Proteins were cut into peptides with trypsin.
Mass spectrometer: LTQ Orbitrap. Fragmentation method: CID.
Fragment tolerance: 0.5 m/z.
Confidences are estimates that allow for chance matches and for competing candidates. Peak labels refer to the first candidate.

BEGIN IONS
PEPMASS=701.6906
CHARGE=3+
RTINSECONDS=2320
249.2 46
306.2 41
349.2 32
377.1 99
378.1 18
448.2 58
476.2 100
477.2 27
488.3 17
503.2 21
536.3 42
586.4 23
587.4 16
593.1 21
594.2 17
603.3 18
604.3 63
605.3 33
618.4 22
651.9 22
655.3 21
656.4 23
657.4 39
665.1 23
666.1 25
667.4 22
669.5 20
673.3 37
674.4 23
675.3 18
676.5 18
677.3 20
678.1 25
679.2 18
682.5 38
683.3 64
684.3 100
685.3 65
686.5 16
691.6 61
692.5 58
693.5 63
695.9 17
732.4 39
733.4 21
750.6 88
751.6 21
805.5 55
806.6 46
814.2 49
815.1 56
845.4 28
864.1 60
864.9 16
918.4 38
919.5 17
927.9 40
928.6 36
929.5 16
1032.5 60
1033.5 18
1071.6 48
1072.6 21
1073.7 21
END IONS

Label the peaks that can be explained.
mz,ion
503.2,y4
618.4,y5 +D
732.4,y6 +N
845.4,y7 +L
1071.6,y9 +PE
536.3,y9++
750.6,y14++
814.2,y15++ +Q
864.1,y16++ +V
927.9,y18++ +GA
249.2,b2 +[Gln->pyro-Glu]-QH
306.2,b3 +G
377.1,b4 +A
476.2,b5 +V
604.3,b6 +Q
918.4,b10
1032.5,b11 +N
669.5,y12-H2O++
673.3,b7-H2O
695.9,prec-H2O+++
378.1,b4 13C
477.2,b5 13C
605.3,b6 13C
733.4,y6 13C
919.5,b10 13C
1033.5,b11 13C
1072.6,y9 13C

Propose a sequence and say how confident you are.
[Gln->pyro-Glu]-QHGAVQSGGLNPELNDKLSR
Confidence: 0.99

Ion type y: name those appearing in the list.
y4, y5, y6, y7, y9, y14, y15, y16 and y18.